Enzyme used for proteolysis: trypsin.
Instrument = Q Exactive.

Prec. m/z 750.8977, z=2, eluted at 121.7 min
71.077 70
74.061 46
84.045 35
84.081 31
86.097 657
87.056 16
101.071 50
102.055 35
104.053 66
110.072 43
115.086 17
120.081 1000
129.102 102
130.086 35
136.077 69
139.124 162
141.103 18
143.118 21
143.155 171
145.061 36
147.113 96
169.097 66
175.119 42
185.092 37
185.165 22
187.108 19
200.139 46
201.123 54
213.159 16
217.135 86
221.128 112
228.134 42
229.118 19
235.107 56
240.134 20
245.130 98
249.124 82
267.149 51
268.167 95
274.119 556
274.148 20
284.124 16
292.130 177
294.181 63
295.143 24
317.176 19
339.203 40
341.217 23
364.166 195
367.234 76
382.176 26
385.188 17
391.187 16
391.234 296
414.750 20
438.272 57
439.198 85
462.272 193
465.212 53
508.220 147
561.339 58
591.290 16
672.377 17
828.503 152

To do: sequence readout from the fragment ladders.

Precursor m/z 750.8977 at 2+ works out to 1499.781 Da neutral mass.

y ions: C-terminus first, starting mass water plus a proton (19.018):
y1 147.113: +128.095 = K
y2 294.181: +147.068 = F
y3 391.234: +97.053 = P
y4 462.272: +71.038 = A
y5 561.339: +99.067 = V
y? 828.503: +267.164 = unidentified residues
From the last y ion up to MH+: 672.29 = unidentified residues

From the N-terminus, the b series, with one proton (1.007) as its origin:
b? 145.061: +144.054 = a mass that would fit G + S
b? 292.130: +147.069 = F
b? 439.198: +147.068 = F

From b 439.198, y 828.503 and the neutral mass: 234.09 = a mass that would fit A + Y, or F + S, or H + P

Putting the steps together: [144.054]FF[234.09][267.164]VAPFK. This is not a full sequence.

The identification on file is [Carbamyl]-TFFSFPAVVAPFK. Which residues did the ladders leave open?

- [Carbamyl]-T: calculated 144.053, observed 144.054
- SF: calculated 234.100, observed 234.09
- PAV: calculated 267.158, observed 267.164
Calculated mass 1499.781 Da; observed 1499.781 Da.

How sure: fairly confident, 90%
What each peak is: 147.113 (y1), 294.181 (y2), 391.234 (y3), 462.272 (y4), 561.339 (y5), 828.503 (y8), 414.750 (y8^2), 145.061 (b1), 292.130 (b2), 439.198 (b3), 129.102 (y1-18), 130.086 (y1-17), 274.119 (b2-18), 508.220 (b4-18), 141.103 (internal PA-28), 169.097 (internal PA), 217.135 (internal FP-28), 235.107 (internal FS), 245.130 (internal FP), 267.149 (internal FF-28), 268.167 (internal PAV), 295.143 (internal FF), 341.217 (internal AVVA), 364.166 (internal FFS-18), 367.234 (internal PAVV), 382.176 (internal FFS), 438.272 (internal PAVVA), 74.061 (imm. T), 84.081 (imm. K-17), 120.081 (imm. F)